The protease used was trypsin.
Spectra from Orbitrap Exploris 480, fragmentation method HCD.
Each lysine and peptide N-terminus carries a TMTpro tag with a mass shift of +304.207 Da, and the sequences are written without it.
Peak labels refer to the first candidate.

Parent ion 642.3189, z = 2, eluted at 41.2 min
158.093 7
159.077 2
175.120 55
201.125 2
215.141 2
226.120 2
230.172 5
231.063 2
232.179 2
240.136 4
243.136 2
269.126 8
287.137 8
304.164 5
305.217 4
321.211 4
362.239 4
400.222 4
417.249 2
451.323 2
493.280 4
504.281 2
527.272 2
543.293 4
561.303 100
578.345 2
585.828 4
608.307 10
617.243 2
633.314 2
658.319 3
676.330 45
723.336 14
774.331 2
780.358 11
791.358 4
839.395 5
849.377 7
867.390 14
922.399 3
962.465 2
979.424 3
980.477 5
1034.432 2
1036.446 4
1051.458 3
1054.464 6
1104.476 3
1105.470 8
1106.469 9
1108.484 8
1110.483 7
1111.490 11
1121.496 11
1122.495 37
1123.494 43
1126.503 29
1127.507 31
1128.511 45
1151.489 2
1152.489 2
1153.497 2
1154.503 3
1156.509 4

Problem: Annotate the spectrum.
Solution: y1 175.120, y2 304.164, y3 417.249, y4 504.281, y5 561.303, y6 676.330, y7 791.358, y8 922.399, b1 362.239, b2 493.280, b3 608.307, b4 723.336, b5 780.358, b6 867.390, b7 980.477, y1-NH3 158.093, y2-NH3 287.137, y3-NH3 400.222, y5-H2O 543.293, y6-H2O 658.319, y7-NH3 774.331, b6-H2O 849.377, b7-H2O 962.465, a6 839.395, parent-H2O 2+ 633.314, internal-SL 201.125, internal-LE-CO 215.141, internal-DD 231.063, internal-LE 243.136, intact tag 305.217

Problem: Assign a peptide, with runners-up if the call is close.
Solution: {"GMDDGSLER": 0.99}

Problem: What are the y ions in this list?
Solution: y1, y2, y3, y4, y5, y6, y7 and y8.

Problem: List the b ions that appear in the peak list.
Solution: b1, b2, b3, b4, b5, b6 and b7.

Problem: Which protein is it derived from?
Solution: DENN domain-containing protein 5A (Dennd5a, Q6PAL8), residues 1051 to 1059.